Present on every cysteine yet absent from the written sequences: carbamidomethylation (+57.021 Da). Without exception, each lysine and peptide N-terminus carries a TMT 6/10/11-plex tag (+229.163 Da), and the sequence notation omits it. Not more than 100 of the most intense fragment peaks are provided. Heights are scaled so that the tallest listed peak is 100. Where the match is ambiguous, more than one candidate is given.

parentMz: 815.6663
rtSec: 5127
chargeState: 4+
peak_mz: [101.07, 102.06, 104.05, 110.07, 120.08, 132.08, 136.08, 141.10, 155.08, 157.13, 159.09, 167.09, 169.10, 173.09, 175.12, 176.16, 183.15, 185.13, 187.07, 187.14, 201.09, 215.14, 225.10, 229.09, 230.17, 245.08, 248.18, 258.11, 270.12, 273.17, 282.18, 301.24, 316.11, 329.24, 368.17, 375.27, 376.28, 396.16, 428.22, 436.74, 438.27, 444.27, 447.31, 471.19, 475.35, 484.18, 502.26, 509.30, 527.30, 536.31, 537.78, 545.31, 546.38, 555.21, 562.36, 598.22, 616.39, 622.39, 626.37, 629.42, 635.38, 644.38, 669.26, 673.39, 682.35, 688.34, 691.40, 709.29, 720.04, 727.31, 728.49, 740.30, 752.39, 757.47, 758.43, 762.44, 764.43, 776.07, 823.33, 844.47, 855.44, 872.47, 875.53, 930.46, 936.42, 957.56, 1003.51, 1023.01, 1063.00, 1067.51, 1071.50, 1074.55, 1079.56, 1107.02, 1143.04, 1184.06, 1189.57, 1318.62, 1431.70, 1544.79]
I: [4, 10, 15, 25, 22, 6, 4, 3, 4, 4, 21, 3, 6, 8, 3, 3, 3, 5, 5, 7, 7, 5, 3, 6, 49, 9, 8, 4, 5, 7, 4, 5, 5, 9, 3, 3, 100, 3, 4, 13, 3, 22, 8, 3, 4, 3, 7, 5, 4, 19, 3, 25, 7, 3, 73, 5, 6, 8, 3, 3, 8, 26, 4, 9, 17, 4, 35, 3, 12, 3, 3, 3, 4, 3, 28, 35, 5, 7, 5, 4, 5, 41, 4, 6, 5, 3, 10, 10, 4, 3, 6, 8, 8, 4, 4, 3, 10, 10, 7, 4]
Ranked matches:
* VDTVNNMADELINSGHSDAATIAEWK (high, 99%)
Mods: only the fixed ones
Mass error: +3.9 ppm
Matched intensity: 70%
Measured neutral mass: 3258.636 Da
Order not fixed by the main ion series: N13-D18, A20-I22
Annotated peaks:
- 102.06: Imm-E
- 104.05: Imm-M
- 110.07: Imm-H
- 155.08: internal-AT-H2O
- 157.13: internal-IA-CO
- 159.09: Imm-W
- 173.09: internal-AT
- 185.13: internal-IA
- 187.07: internal-AD
- 187.14: internal-TI-CO
- 201.09: internal-AE
- 215.14: internal-TI
- 225.10: internal-HS
- 229.09: internal-NN
- 230.17: intact tag
- 245.08: internal-DE
- 258.11: internal-DAA
- 273.17: y(2)-NH3²⁺
- 301.24: a(1)
- 316.11: internal-ADE
- 329.24: b(1)
- 376.28: y(1)
- 396.16: internal-NSGH
- 444.27: b(2)
- 527.30: b(3)-H2O
- 545.31: b(3)
- 562.36: y(2)
- 616.39: a(4)
- 626.37: b(4)-H2O
- 644.38: b(4)
- 673.39: y(3)-H2O
- 691.40: y(3)
- 758.43: b(5)
- 762.44: y(4)
- 844.47: a(6)
- 855.44: b(6)-NH3
- 872.47: b(6)
- 1003.51: b(7)
- 1063.00: b(18)-NH3²⁺
- 1071.50: b(18)²⁺
- 1074.55: b(8)
- 1107.02: b(19)²⁺
- 1184.06: b(21)-H2O²⁺
- 1189.57: b(9)
- 1318.62: b(10)
- 1431.70: b(11)
- 1544.79: b(12)

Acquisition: Sample: Mus musculus. Experimental condition: material: skeletal muscle. Proteins were proteolysed with trypsin. Instrument for these spectra: Q Exactive HF.